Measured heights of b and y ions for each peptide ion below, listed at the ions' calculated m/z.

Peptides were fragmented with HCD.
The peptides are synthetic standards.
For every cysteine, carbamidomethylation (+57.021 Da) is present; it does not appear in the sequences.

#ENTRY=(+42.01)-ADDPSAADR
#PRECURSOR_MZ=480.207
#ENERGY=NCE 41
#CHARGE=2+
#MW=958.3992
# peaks
175.119[83] [y1]
229.082[27] [b2]
290.146[6] [y2]
308.656[17] [y6 2+]
344.109[2] [b3]
361.183[15] [y3]
432.220[31] [y4]
519.252[75] [y5]
616.305[100] [y6]
731.332[3] [y7]

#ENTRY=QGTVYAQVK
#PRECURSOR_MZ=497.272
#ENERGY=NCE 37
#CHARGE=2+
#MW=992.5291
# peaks
147.113[51] [y1]
186.087[15] [b2]
246.181[63] [y2]
287.135[8] [b3]
304.674[2] [y5 2+]
374.240[21] [y3]
445.277[82] [y4]
608.340[100] [y5]
707.409[16] [y6]
808.456[7] [y7]
865.478[7] [y8]

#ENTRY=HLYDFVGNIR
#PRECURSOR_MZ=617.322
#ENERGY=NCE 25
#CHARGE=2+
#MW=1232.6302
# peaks
175.119[3] [y1]
251.150[100] [b2]
288.203[1] [y2]
414.214[10] [b3]
459.267[8] [y4]
529.241[10] [b4]
548.793[1] [y9 2+]
558.336[6] [y5]
676.309[4] [b5]
705.404[16] [y6]
775.377[4] [b6]
820.431[19] [y7]
946.442[1] [b8]
983.495[99] [y8]
1059.526[1] [b9]
1096.579[22] [y9]

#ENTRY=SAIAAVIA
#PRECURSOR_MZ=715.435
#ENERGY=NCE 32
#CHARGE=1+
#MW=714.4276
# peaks
159.076[3] [b2]
203.139[11] [y2]
272.160[30] [b3]
343.198[43] [b4]
414.235[100] [b5]
513.303[46] [b6]

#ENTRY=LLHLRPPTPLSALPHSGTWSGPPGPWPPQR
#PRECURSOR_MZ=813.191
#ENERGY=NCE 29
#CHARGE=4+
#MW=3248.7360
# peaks
175.119[9] [y1]
227.175[9] [b2]
249.145[18] [y4 2+]
364.234[25] [b3]
390.711[11] [y6 2+]
400.230[14] [y3]
464.790[7] [b8 2+]
467.748[9] [y8 2+]
477.318[4] [b4]
497.283[68] [y4]
516.275[100] [y9 2+]
544.785[12] [y10 2+]
548.663[4] [b15 3+]
569.858[7] [b10 2+]
577.674[5] [b16 3+]
613.374[5] [b11 2+]
630.363[5] [b18 3+]
633.419[9] [b5]
648.893[16] [b12 2+]
705.435[11] [b13 2+]
721.401[5] [b20 3+]
740.408[11] [b21 3+]
772.759[4] [b22 3+]
774.731[4] [y22 3+]
780.415[38] [y6]
803.892[4] [y15 2+]
808.413[5] [y23 3+]
822.491[5] [b15 2+]
837.437[25] [y7]
856.468[4] [b25 3+]
920.948[14] [y17 2+]
928.573[7] [b8]
934.489[95] [y8]
945.041[7] [b18 2+]
962.844[11] [y27 3+]
977.490[4] [y18 2+]
1008.530[18] [y28 3+]
1031.542[21] [y9]
1038.081[4] [b19 2+]
1056.524[5] [y20 2+]
1081.597[7] [b20 2+]
1088.564[29] [y10]
1110.108[43] [b21 2+]
1161.593[5] [y22 2+]
1175.596[16] [y11]
1235.671[9] [b24 2+]
1361.675[7] [y12]
1377.237[4] [b26 2+]
1409.863[12] [b13]

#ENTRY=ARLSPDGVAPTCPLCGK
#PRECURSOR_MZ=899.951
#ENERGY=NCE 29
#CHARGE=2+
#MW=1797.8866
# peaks
147.113[11] [y1]
204.134[26] [y2]
364.165[60] [y3]
428.262[8] [b4]
574.302[73] [y5]
613.303[8] [b12 2+]
640.341[53] [b6]
718.372[6] [b14 2+]
734.332[11] [y6]
796.431[32] [b8]
798.387[5] [b15 2+]
835.380[11] [y7]
867.468[100] [b9]
932.433[66] [y8]
1003.470[24] [y9]
1065.569[15] [b11]
1159.560[34] [y11]
1225.599[63] [b12]
1371.640[7] [y13]
1435.736[38] [b14]
1595.767[18] [b15]

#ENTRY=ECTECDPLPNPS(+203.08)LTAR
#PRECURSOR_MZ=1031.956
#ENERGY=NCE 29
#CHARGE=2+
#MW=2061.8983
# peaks
175.119[12] [y1]
246.156[11] [y2]
290.081[26] [b2]
347.204[31] [y3]
391.128[31] [b3]
460.288[11] [y4]
520.171[16] [b4]
680.201[6] [b5]
795.228[38] [b6]
847.452[41] [y6]
961.495[5] [y7]
1005.365[50] [b8]
1058.548[100] [y8]
1216.461[15] [b10]
1268.684[85] [y10]
1383.711[14] [y11]
1543.742[11] [y12]

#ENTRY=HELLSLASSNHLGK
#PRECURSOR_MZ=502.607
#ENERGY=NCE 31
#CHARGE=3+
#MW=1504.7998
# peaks
147.113[7] [y1]
204.134[23] [y2]
227.642[2] [y4 2+]
267.109[43] [b2]
284.664[3] [y5 2+]
290.658[7] [b5 2+]
317.218[15] [y3]
328.180[11] [y6 2+]
347.200[3] [b6 2+]
371.696[39] [y7 2+]
380.193[31] [b3]
382.719[5] [b7 2+]
407.214[28] [y8 2+]
426.235[3] [b8 2+]
454.277[15] [y4]
463.756[5] [y9 2+]
493.277[39] [b4]
507.272[4] [y10 2+]
563.814[2] [y11 2+]
568.320[14] [y5]
580.309[100] [b5]
595.302[11] [b11 2+]
620.356[2] [y12 2+]
651.844[3] [b12 2+]
655.352[34] [y6]
680.354[3] [b13 2+]
684.878[2] [y13 2+]
693.393[44] [b6]
742.384[89] [y7]
764.430[12] [b7]
813.421[56] [y8]
851.462[1] [b8]
926.505[5] [y9]
1013.537[5] [y10]
1052.537[3] [b10]

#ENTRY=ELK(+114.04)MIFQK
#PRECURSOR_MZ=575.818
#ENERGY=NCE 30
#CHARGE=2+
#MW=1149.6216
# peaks
147.113[55] [y1]
243.134[5] [b2]
275.171[34] [y2]
422.240[98] [y3]
454.755[34] [y6 2+]
485.272[31] [b3]
511.297[23] [y7 2+]
535.324[58] [y4]
616.312[4] [b4]
666.364[100] [y5]
729.396[6] [b5]
908.502[55] [y6]
1004.523[4] [b7]

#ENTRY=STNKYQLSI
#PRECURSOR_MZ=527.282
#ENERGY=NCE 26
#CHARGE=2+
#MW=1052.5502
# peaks
132.102[35] [y1]
189.087[27] [b2]
219.134[100] [y2]
303.130[2] [b3]
332.218[10] [y3]
361.677[19] [b6 2+]
418.219[17] [b7 2+]
431.225[7] [b4]
460.277[4] [y4]
461.735[25] [b8 2+]
483.766[2] [y8 2+]
594.288[10] [b5]
623.340[2] [y5]
722.347[51] [b6]
751.435[7] [y6]
835.431[80] [b7]
865.478[42] [y7]
922.463[30] [b8]

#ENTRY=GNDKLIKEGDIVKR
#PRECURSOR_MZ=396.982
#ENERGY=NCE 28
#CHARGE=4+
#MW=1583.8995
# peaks
172.072[12] [b2]
175.119[18] [y1]
201.645[7] [y3 2+]
258.187[42] [y4 2+]
287.099[4] [b3]
303.214[50] [y2]
315.522[11] [y8 3+]
315.700[4] [y5 2+]
344.211[15] [y6 2+]
353.217[7] [y9 3+]
390.912[6] [y10 3+]
402.282[44] [y3]
408.732[35] [y7 2+]
415.194[8] [b4]
433.610[43] [y11 3+]
449.753[4] [b8 2+]
471.952[100] [y12 3+]
472.780[75] [y8 2+]
478.264[4] [b9 2+]
509.967[12] [y13 3+]
515.366[13] [y4]
528.278[32] [b5]
529.322[24] [y9 2+]
535.777[31] [b10 2+]
585.864[31] [y10 2+]
592.320[2] [b11 2+]
630.393[4] [y5]
641.362[10] [b6]
649.911[2] [y11 2+]
687.415[15] [y6]
707.425[4] [y12 2+]
769.457[1] [b7]
816.457[17] [y7]
944.552[4] [y8]

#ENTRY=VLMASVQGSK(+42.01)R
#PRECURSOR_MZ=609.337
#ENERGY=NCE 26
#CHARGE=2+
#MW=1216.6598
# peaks
175.119[7] [y1]
213.160[79] [b2]
309.172[3] [y5 2+]
344.200[31] [b3]
345.224[3] [y2]
358.706[2] [y6 2+]
402.222[4] [y7 2+]
415.237[14] [b4]
432.257[8] [y3]
437.741[5] [y8 2+]
489.278[59] [y4]
502.269[7] [b5]
503.261[42] [y9 2+]
559.803[10] [y10 2+]
601.338[6] [b6]
617.337[82] [y5]
716.405[40] [y6]
786.418[4] [b8]
803.437[93] [y7]
874.474[89] [y8]
1005.515[100] [y9]
1118.599[5] [y10]

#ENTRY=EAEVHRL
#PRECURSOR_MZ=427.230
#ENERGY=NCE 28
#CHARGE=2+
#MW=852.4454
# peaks
132.102[4] [y1]
201.087[21] [b2]
262.669[23] [y4 2+]
288.203[38] [y2]
327.190[5] [y5 2+]
330.130[11] [b3]
361.683[25] [b6 2+]
362.709[21] [y6 2+]
425.262[100] [y3]
524.330[57] [y4]
653.373[46] [y5]
724.410[15] [y6]